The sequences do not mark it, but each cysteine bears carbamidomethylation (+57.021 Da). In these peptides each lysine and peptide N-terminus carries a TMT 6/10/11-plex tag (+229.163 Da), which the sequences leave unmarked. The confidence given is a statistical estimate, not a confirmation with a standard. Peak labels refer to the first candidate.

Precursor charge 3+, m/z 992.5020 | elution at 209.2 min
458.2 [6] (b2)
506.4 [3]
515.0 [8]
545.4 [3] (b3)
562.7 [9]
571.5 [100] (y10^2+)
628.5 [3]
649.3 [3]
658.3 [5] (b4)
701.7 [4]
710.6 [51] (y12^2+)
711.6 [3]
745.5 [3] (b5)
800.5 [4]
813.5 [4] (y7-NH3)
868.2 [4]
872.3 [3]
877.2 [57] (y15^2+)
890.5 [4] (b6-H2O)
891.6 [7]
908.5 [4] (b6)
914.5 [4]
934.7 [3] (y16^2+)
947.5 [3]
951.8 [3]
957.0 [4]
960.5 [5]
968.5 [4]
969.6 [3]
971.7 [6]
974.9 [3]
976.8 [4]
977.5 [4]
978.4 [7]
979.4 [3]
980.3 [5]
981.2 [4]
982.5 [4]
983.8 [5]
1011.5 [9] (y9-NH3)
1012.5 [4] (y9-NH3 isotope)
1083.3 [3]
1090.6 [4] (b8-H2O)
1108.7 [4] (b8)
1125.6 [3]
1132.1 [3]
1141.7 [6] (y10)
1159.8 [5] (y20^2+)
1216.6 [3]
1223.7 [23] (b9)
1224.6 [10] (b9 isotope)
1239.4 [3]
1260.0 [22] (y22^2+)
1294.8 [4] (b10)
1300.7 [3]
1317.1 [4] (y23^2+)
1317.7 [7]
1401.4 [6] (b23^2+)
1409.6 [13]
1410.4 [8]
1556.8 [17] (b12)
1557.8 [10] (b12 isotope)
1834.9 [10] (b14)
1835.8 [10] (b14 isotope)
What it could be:
  IDSLSYTVDAFDYDLPTGQISNRR (confidence 0.99)
Elemental formula: C128[13C]4H204N33[15N]O44
Calculated monoisotopic mass: 2974.4875 Da
Mass error: -1.1 ppm
Share of listed intensity explained: 70%
Protein: Regucalcin (Rgn, Q03336)
Location: 168-191
Species: Rattus norvegicus
Measured neutral mass: 2974.484 Da
Specificity: one end was not made by the enzyme
Order taken from the database: T7-V8, F11-D12, Y13-D14, L15-R23

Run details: Material from Rattus norvegicus was analysed. Experimental condition: strain: Han Wistar (RjHan:WI); time: 12 weeks on diet; diet: CDAA and CSAA animals mixed in one TMT plex. The proteins had been digested by trypsin. Spectra from Orbitrap Fusion Lumos, fragmentation method CID. Fragment tolerance: 0.5 m/z.